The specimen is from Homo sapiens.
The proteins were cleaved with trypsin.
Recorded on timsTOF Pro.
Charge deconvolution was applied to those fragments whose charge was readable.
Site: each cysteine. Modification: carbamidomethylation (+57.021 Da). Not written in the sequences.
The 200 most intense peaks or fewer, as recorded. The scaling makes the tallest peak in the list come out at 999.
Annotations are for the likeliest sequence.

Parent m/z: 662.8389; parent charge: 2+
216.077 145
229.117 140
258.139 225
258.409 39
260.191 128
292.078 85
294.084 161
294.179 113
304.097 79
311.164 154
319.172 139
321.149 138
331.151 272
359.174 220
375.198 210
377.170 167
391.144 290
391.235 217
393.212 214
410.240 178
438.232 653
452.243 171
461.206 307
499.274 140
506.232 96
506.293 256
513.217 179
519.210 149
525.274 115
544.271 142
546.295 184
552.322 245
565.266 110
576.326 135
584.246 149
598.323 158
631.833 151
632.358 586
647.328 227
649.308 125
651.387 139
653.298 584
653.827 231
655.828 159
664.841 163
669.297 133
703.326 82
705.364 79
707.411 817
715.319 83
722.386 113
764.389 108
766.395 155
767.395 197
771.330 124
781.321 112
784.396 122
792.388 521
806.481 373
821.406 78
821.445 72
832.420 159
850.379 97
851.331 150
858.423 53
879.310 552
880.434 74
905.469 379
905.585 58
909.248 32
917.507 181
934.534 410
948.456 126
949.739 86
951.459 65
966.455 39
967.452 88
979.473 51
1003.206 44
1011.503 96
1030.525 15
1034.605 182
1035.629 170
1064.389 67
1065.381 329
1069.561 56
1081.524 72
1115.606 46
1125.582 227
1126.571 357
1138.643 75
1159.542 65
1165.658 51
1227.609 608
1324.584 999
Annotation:
y2 +FK 294.179
y4 +SG 438.232
y7 +GVI 707.411
y8 +V 806.481
y9 +Q 934.534
b2 +CM 292.078
b3 +V 391.144
b4 +Q 519.210
y9-NH3 917.507
prec-H2O²⁺ 653.827
Rank 1: CMVQVGVISGFK, probability 99%
Modifications: only the fixed ones | Formula: C58H97N15O16S2 | Mass error: -3.5 ppm | Share of listed intensity explained: 18% | Protein: von Willebrand factor (VWF, P04275) | Protein positions: 2605-2616 | Protein's organism: Homo sapiens